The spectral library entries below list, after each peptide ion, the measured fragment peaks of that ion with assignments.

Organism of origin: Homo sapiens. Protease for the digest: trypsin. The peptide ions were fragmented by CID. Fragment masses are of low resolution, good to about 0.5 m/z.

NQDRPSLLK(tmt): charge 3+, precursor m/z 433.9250
132.15 1
209.16 2
226.16 4 b2-NH3
230.22 1
235.21 1
243.21 7 b2
244.37 1
245.32 10 y2 2+
263.26 1
314.29 3
334.80 2
349.81 1
358.28 1
359.37 1
367.66 2
374.43 1
375.39 4
376.38 42 y1
377.35 7 y1 13C
378.30 1
380.45 2
383.94 2
388.63 2
389.27 3
390.16 4
392.40 4
393.84 3 y5 2+
396.18 6
397.55 7
398.36 2
402.50 1
404.25 1
406.40 11 b7 2+
407.26 2
407.90 1
408.68 4
412.64 1
413.43 1
414.45 2
416.35 5
417.12 3
418.19 1
419.44 2
422.62 67
423.83 1
424.96 5
425.78 1
428.10 3
440.38 1
445.60 4
446.31 2
448.96 3
453.63 1
454.26 5
454.88 4
462.99 17 b8 2+ or y6-H2O 2+
463.95 1
472.02 6 y6 2+
473.11 1
487.39 1
488.52 1
489.41 20 y2
490.37 5 y2 13C
491.34 1
514.29 1
520.50 2
529.59 100 y7 2+
584.93 3
593.62 5 y8 2+
598.30 4
598.91 4
602.45 1
604.39 3
605.30 1
664.28 1
698.31 1
735.34 2
752.36 2
753.31 1
777.35 5
778.34 2
794.36 3
795.34 1
811.43 4 b7
812.40 1 b7 13C
Assignment confidence: almost certain, 99%